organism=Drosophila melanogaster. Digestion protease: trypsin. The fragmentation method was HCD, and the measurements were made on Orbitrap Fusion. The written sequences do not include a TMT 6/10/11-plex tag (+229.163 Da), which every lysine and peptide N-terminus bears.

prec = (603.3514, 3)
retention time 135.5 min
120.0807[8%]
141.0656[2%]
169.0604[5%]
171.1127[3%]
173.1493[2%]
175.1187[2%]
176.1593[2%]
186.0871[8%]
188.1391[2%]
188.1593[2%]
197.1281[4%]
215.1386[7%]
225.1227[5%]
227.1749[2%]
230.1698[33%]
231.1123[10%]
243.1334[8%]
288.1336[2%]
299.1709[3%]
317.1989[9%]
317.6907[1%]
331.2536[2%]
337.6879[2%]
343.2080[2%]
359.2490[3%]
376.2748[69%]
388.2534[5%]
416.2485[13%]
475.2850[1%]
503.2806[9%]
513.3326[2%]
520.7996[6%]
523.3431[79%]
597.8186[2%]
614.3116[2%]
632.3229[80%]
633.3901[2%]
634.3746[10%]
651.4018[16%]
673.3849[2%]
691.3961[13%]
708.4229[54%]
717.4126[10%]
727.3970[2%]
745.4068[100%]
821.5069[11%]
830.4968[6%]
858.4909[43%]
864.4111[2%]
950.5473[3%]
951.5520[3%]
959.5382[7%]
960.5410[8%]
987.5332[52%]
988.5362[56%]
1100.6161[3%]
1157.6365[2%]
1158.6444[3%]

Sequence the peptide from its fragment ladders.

Precursor record: m/z 603.3514 | charge 3+ | neutral mass 1807.032 Da.

y series, reading in from the C-terminus, initial value water plus a proton (19.018):
y1 376.2748: +357.2570 = K(+229.16)
y2 523.3431: +147.0683 = F
y3 651.4018: +128.0587 = Q
y4 708.4229: +57.0211 = G
y5 821.5069: +113.0840 = L/I
y6 950.5473: +129.0404 = E
Whole peptide (MH+) minus the last y ion: 857.49 = an open gap

b series (read from the N-terminus; start 1.007, a proton):
b1 416.2485: +415.2412 = W with the terminal +229.16
b2 503.2806: +87.0321 = S
b3 632.3229: +129.0423 = E
b4 745.4068: +113.0839 = L/I
b5 858.4909: +113.0841 = L/I
b6 987.5332: +129.0423 = E
b7 1100.6161: +113.0829 = L/I
b8 1157.6365: +57.0204 = G
MH+ - H2O - last b ion: 632.39 = an open gap

Match: WSELLELGQFK, calculated mass 1807.029 Da. The masses do not tell L from I, so that choice is not read from the ladders.

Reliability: 0.99
Annotation:
- 376.2748: y1
- 523.3431: y2
- 651.4018: y3
- 708.4229: y4
- 821.5069: y5
- 950.5473: y6
- 416.2485: b1
- 503.2806: b2
- 632.3229: b3
- 745.4068: b4
- 858.4909: b5
- 987.5332: b6
- 1100.6161: b7
- 1157.6365: b8
- 359.2490: y1-NH3
- 633.3901: y3-H2O
- 634.3746: y3-NH3
- 317.6907: y3-NH3^2
- 691.3961: y4-NH3
- 614.3116: b3-H2O
- 727.3970: b4-H2O
- 388.2534: a1
- 475.2850: a2
- 717.4126: a4
- 830.4968: a5
- 959.5382: a6
- 171.1127: int. LG
- 186.0871: int. GQ
- 215.1386: int. EL-CO
- 225.1227: int. EL-H2O
- 227.1749: int. LL
- 243.1334: int. EL
- 299.1709: int. LGQ
- 120.0807: immonium F
- 230.1698: cleaved tag
- 951.5520: y6 iso1
- 960.5410: a6 iso1
- 988.5362: b6 iso1